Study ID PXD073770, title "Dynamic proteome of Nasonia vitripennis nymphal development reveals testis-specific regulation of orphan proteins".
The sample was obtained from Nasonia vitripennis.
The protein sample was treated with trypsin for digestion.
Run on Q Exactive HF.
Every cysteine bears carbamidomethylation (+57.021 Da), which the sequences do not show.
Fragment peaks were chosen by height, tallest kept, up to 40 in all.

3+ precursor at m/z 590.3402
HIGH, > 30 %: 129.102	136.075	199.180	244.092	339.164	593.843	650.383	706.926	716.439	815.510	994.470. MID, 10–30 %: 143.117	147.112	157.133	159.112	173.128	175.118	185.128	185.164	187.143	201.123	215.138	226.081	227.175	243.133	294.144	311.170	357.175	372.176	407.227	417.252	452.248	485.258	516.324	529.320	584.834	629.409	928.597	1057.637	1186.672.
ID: ENLLLEELVSIVNKR (confidence 90%)
Mods: none
Precursor mass error: -6.0 ppm
Intensity explained: 74%
Measured neutral mass: 1767.999 Da
Marked peaks: 173.128 internal-SI-CO, 175.118 y(1), 199.180 internal-LL-CO, 201.123 internal-SI, 215.138 internal-LE-CO, 226.081 b(2)-H2O, 227.175 internal-LL, 243.133 internal-LE, 244.092 b(2), 339.164 b(3)-H2O, 357.175 b(3), 372.176 internal-LEE, 417.252 y(3), 452.248 b(4)-H2O, 485.258 internal-LLEE, 516.324 y(4), 529.320 y(9)(2+), 584.834 y(10)-H2O(2+), 593.843 y(10)(2+), 629.409 y(5), 650.383 y(11)(2+), 706.926 y(12)(2+), 716.439 y(6), 815.510 y(7), 928.597 y(8), 1057.637 y(9), 1186.672 y(10)